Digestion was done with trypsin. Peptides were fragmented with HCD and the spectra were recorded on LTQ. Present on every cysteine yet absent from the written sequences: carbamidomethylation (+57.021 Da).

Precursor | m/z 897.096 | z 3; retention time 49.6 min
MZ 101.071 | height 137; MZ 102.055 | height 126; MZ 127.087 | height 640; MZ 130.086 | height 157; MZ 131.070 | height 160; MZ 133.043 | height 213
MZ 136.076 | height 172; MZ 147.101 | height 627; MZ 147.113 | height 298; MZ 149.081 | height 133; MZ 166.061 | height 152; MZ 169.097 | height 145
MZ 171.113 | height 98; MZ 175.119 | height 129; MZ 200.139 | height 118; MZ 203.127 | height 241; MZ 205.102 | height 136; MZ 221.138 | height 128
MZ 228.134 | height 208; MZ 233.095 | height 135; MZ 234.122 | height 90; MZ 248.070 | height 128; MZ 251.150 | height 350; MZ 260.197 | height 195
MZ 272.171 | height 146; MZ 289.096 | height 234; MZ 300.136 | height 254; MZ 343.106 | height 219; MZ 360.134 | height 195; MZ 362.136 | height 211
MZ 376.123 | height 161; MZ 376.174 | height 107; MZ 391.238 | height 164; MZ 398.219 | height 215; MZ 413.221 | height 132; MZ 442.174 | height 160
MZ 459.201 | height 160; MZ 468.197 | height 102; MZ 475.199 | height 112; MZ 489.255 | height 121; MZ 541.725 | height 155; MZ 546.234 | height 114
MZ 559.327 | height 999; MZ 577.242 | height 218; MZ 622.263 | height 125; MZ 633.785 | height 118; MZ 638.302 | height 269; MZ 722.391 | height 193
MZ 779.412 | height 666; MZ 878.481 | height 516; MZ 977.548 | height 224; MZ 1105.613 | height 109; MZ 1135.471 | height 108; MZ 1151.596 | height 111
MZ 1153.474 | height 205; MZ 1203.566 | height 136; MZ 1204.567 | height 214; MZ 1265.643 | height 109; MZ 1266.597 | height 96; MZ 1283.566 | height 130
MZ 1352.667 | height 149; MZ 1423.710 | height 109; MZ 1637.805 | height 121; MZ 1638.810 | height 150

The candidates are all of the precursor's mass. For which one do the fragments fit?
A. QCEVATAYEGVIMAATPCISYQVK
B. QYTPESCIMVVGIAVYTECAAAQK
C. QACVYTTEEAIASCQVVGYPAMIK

C - QACVYTTEEAIASCQVVGYPAMIK.

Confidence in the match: very high
Assignments:
101.071: a_1
102.055: imm E
130.086: y_1-NH3
133.043: imm C(cam)
136.076: imm Y
147.113: y_1
169.097: internal-PA
200.139: internal-QV-CO
228.134: internal-QV
248.070: internal-SC
260.197: y_2
289.096: internal-CQ
300.136: internal-PAM
343.106: b_3-NH3
360.134: b_3
391.238: y_3
413.221: internal-PAMI
442.174: b_4-NH3
459.201: b_4
475.199: internal-SCQV
559.327: y_5
622.263: b_5
722.391: y_6
779.412: y_7
878.481: y_8
977.548: y_9
1105.613: y_10
1135.471: b_10-H2O
1153.474: b_10
1265.643: y_11
1352.667: y_12
1423.710: y_13